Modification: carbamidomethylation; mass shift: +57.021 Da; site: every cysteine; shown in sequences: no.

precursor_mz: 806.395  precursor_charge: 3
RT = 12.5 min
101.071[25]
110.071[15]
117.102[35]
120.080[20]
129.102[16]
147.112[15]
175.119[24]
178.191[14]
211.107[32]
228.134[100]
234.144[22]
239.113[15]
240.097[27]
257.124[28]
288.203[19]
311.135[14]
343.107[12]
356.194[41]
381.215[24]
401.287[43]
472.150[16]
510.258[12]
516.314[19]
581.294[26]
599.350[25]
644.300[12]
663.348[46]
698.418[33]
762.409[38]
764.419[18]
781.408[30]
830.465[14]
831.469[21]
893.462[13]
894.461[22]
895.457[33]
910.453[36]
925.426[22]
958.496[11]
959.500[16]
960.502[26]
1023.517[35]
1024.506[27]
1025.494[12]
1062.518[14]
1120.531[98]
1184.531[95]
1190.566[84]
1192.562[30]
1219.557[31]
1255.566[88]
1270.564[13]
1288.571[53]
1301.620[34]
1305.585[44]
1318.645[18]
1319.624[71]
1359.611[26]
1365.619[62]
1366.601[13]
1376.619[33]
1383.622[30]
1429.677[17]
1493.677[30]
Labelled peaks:
b11-18	1305.585
y8	910.453
y9	1023.517
b12-18	1376.619
b10-17	1219.557
y7	781.408
b2	257.124
y18^2+	1024.506
b2-17	240.097
y5	581.294
a1	101.071
y3	381.215
y2	234.144
imm. F	120.080
y1-18	129.102
y1	147.112
imm. H	110.071
b2-18	239.113
y4	510.258
Rank 1: QQIQHHSTFESALESLAEFSK
Confidence: 99%
Next best: n/a
Modified residues: none
Elemental formula: C106H161N29O36
Calculated monoisotopic mass: 2416.1659 Da
Share of listed intensity explained: 24%
Bond coverage: 10 of 20
Neutral mass: 2416.163 Da
Order taken from the database: Q4-A12, S15-L16

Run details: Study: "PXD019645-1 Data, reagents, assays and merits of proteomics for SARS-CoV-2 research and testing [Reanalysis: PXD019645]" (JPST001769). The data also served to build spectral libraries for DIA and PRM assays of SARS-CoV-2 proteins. The protein sample was treated with trypsin for digestion. Recorded on Orbitrap Fusion Lumos.